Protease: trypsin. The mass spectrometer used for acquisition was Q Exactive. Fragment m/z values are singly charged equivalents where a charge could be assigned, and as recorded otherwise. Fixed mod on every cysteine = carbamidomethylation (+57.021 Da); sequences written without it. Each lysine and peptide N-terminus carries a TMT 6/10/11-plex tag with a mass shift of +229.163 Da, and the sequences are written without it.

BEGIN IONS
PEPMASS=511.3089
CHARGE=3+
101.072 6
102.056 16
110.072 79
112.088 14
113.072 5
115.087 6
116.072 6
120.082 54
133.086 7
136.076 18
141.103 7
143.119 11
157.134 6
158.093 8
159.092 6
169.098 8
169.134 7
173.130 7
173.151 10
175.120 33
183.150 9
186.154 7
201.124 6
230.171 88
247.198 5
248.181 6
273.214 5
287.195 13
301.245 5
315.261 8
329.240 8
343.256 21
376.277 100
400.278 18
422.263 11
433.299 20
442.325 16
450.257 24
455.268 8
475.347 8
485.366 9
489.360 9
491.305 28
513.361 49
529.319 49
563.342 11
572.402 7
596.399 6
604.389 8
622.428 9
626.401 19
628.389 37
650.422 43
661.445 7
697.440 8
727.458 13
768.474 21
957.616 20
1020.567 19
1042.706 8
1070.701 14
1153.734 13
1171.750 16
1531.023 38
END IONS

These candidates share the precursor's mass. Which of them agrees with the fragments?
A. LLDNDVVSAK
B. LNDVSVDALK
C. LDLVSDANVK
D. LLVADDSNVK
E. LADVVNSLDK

E: LADVVNSLDK.

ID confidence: high, 99%
Peaks accounted for: y1 376.28; cleaved tag 230.17; b3 529.32; b4 628.39; y2 491.31; b1 343.26; b5 727.46; a1 315.26; y3 604.39